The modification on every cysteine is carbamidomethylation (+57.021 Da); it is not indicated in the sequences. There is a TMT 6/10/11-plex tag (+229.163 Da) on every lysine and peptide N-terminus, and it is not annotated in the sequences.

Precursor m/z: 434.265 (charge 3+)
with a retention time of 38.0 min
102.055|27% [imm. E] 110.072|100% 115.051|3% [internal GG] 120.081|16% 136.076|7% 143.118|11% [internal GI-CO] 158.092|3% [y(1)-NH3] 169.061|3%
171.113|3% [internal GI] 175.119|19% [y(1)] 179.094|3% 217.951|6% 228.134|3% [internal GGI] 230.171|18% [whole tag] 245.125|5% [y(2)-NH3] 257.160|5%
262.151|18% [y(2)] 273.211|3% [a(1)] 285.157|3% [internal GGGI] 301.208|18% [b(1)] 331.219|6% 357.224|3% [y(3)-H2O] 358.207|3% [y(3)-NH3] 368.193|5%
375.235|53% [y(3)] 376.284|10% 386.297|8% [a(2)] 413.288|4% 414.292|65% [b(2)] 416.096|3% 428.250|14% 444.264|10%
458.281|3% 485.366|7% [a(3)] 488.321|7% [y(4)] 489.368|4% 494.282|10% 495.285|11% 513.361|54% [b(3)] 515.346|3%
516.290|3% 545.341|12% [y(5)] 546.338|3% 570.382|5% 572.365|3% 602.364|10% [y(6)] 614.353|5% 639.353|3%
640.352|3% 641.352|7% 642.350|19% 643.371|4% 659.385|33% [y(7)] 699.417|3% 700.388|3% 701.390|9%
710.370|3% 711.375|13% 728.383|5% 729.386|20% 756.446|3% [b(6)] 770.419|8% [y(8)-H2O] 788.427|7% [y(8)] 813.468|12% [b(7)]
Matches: {"ALVEGGGILSR": "99%"}
Mods: only the fixed ones
Molecular formula: C54[13C]4H102N15[15N]O17
Explained intensity: 56%
Bonds covered: 10 of 10
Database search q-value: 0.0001
From protein: Laminin subunit beta-2 (Lamb2, P15800)
Residues: 1469-1479

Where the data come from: Origin (species): Rattus norvegicus. Sample conditions: material: adenohypophysis; multiplexed conditions: negative control and GnRH (gonadorelin) treated. Proteins were cut into peptides with trypsin. Acquisition details: instrument Q Exactive HF, fragmentation HCD.